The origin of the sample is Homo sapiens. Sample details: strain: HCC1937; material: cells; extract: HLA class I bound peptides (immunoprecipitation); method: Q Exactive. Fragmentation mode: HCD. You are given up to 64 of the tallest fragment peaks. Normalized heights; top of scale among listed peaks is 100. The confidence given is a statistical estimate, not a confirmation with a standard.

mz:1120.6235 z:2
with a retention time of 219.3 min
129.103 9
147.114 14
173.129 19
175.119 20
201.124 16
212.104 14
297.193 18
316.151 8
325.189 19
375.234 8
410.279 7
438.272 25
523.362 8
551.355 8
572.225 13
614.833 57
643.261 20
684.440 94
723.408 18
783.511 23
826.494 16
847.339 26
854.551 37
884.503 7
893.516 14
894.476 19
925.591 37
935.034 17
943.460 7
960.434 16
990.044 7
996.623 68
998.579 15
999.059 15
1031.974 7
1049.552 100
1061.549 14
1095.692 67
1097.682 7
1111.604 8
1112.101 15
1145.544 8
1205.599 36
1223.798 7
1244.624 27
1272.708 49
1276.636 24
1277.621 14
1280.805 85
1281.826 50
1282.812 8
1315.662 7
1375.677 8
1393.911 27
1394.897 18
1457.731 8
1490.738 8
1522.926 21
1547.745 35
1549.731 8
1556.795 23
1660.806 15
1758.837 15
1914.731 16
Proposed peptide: IMQTDEEIGKVAAAVPVIISR
How sure: 0.99
PTMs: none | Theoretical neutral mass: 2239.2246 Da | Precursor mass error: +3.5 ppm | Explained intensity: 47% | Bond coverage: 14 of 20 | Protein's organism: Homo sapiens
Fragment ions:
173.129 → IS-28 internal
175.119 → y1
201.124 → IS internal
375.234 → y3
684.440 → y6
783.511 → y7
826.494 → y16(2+)
847.339 → b7
854.551 → y8
925.591 → y9
960.434 → b8
990.044 → b19(2+)
996.623 → y10
1095.692 → y11
1111.604 → p-18(2+)
1112.101 → p-17(2+)
1145.544 → b10
1223.798 → y12
1244.624 → b11
1280.805 → y13
1315.662 → b12
1393.911 → y14
1457.731 → b14
1522.926 → y15
1556.795 → b15